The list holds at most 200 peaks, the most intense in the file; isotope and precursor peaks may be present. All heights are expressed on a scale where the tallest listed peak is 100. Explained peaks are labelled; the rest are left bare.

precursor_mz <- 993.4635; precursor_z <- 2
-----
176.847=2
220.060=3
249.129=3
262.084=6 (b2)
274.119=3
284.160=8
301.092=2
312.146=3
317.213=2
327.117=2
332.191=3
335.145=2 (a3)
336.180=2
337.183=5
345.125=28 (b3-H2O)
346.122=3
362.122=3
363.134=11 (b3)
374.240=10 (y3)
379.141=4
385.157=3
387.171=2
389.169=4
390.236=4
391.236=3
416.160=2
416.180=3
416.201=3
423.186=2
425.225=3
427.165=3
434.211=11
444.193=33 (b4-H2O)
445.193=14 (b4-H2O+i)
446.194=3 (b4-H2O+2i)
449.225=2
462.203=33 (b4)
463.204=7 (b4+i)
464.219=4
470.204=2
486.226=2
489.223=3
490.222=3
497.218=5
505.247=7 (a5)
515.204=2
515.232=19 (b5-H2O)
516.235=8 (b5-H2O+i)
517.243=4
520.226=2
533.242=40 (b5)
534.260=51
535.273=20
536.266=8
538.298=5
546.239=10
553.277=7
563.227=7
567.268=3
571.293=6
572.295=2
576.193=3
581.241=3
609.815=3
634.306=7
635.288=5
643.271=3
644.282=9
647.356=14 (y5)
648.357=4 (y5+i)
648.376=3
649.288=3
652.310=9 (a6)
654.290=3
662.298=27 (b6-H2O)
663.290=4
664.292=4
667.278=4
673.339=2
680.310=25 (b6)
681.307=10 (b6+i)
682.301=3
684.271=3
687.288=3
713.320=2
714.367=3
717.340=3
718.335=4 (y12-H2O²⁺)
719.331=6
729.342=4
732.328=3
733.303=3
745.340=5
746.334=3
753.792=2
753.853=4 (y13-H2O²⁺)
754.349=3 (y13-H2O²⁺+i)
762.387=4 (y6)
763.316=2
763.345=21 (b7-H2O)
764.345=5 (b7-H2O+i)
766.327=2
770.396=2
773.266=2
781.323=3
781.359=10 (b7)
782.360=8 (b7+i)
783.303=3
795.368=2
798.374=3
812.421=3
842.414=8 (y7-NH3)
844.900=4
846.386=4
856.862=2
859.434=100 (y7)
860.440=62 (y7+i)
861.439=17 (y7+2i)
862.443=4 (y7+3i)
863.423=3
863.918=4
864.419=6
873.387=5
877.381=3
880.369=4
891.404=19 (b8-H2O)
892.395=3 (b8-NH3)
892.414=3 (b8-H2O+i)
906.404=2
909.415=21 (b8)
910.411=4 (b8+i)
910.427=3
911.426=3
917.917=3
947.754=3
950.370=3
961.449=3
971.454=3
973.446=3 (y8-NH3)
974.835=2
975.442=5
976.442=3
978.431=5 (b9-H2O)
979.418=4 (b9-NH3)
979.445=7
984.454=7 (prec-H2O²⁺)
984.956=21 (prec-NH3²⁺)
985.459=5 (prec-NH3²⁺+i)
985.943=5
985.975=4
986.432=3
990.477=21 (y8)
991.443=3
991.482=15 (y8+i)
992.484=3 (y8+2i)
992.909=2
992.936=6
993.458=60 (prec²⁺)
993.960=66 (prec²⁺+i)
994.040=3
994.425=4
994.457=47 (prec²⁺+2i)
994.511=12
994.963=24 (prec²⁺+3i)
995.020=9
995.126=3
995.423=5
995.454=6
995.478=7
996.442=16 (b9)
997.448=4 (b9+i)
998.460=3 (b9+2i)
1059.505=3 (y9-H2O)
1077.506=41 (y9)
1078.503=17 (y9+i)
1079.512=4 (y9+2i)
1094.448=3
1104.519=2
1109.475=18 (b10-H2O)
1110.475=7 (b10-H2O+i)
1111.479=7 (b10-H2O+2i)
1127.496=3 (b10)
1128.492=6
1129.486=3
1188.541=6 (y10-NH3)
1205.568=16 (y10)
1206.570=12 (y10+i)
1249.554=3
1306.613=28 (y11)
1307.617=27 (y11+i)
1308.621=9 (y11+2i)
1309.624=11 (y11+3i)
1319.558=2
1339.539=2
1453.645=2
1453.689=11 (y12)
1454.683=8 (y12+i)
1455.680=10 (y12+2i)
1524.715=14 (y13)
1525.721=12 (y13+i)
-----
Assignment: C[Carbamidomethyl]TTVAFTQSMPDVC[Propionamide]LNK
Assignment confidence: 75%
Not ruled out: other - 25%

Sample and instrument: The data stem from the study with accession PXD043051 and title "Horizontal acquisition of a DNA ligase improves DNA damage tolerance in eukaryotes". This sample is of Adineta vaga origin. Sample details: material: whole animal soluble protein extract. Digestion enzyme: trypsin. The peptides were measured on timsTOF Pro.